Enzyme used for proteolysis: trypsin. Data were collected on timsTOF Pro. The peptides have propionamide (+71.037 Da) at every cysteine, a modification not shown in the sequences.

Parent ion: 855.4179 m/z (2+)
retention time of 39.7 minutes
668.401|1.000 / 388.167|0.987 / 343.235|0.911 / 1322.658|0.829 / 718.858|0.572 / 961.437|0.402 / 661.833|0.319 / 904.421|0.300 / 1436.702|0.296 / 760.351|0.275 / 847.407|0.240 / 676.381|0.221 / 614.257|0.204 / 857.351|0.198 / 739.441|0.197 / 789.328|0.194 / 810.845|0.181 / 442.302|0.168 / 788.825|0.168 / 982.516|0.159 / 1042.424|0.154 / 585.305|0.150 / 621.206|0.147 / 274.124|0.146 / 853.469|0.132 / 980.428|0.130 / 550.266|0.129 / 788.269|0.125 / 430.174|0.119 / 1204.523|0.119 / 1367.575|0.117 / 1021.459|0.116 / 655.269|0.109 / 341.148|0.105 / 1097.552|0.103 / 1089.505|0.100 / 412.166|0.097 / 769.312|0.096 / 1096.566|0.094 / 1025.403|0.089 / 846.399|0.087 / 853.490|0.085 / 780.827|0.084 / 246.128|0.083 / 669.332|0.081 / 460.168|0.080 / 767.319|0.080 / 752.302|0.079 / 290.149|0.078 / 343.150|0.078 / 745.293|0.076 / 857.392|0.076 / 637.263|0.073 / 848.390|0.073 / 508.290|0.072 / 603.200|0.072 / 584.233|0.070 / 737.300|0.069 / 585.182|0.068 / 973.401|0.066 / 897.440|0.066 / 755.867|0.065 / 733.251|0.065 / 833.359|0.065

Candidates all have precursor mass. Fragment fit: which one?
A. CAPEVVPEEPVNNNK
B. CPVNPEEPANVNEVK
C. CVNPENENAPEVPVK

It's C: CVNPENENAPEVPVK. Number of matched b and y ions: 1 for A, 0 for B and 17 for C.

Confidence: 0.99
Ion assignments: y3 at 343.235; y4 at 442.302; y6 at 668.401; y7 at 739.441; y8 at 853.469; y9 at 982.516; y10 at 1096.566; y12 at 1322.658; y12^2 at 661.833; y13 at 1436.702; y13^2 at 718.858; b2 at 274.124; b3 at 388.167; b5 at 614.257; b7 at 857.351; b9 at 1042.424; b12 at 1367.575; b9-17 at 1025.403; a2 at 246.128; prec-18^2 at 846.399; int NPE at 341.148; int PENEN at 584.233; int PENENA at 655.269